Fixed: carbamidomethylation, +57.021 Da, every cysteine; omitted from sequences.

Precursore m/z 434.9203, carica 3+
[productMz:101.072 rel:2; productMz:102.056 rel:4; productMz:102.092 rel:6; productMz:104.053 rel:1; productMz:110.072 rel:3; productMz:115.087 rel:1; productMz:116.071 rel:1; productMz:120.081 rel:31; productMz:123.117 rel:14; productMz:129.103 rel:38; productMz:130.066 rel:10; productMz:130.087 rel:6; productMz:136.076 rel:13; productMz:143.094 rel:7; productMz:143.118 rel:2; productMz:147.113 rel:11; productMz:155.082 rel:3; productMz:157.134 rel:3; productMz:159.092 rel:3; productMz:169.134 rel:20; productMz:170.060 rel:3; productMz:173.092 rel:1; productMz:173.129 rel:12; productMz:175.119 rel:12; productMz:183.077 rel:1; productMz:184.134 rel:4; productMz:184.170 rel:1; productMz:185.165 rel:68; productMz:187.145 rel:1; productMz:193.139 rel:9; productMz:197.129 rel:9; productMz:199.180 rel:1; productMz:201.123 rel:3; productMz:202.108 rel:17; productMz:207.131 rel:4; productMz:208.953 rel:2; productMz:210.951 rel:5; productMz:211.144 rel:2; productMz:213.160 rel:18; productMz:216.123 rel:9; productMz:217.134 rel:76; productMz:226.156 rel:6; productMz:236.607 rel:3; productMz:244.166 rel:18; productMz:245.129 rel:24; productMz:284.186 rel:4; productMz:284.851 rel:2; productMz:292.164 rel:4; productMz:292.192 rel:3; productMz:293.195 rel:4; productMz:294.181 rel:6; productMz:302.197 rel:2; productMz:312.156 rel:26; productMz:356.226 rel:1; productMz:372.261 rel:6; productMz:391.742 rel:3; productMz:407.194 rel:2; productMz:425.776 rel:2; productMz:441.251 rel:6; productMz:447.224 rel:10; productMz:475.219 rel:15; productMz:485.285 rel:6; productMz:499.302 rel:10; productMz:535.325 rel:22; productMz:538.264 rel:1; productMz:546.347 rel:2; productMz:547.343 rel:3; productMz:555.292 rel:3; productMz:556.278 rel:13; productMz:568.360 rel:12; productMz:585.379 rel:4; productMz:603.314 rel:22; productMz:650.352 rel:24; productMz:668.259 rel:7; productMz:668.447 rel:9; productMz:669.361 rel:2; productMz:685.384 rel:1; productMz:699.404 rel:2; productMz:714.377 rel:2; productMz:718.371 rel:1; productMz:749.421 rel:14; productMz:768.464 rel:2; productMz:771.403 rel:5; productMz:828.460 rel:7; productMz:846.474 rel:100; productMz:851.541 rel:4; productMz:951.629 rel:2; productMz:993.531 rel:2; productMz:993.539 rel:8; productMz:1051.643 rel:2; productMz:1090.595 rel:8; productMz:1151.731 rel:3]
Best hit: VLPFPVDYKPK
Posterior probability: 0.99
PTMs: none | Molecular formula: C65H99N13O15 | Monoisotopic mass: 1301.7384 Da | Mass error: +0.5 ppm | Intensity explained: 54% | Backbone bonds with an ion: 9 of 10 | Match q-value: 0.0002 | Residues whose order the peaks leave open: V1-L2
Explained peaks: 120.081 is Imm-F, 129.103 is y1-H2O, 130.087 is y1-NH3, 136.076 is Imm-Y, 147.113 is y1, 185.165 is a2, 213.160 is b2, 226.156 is y2-H2O, 244.166 is y2, 312.156 is int. PVD, 372.261 is y3, 407.194 is int. DYK, 441.251 is int. PFPV, 475.219 is int. PVDY, 535.325 is y4, 556.278 is int. PFPVD, 603.314 is int. PVDYK, 650.352 is y5, 749.421 is y6, 828.460 is y7-H2O, 846.474 is y7, 993.539 is y8, 1090.595 is y9

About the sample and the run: Species of origin: Trypanosoma brucei. The digest was prepared with trypsin. Spectra were acquired on Q Exactive. Charge deconvolution was applied to those fragments whose charge was readable.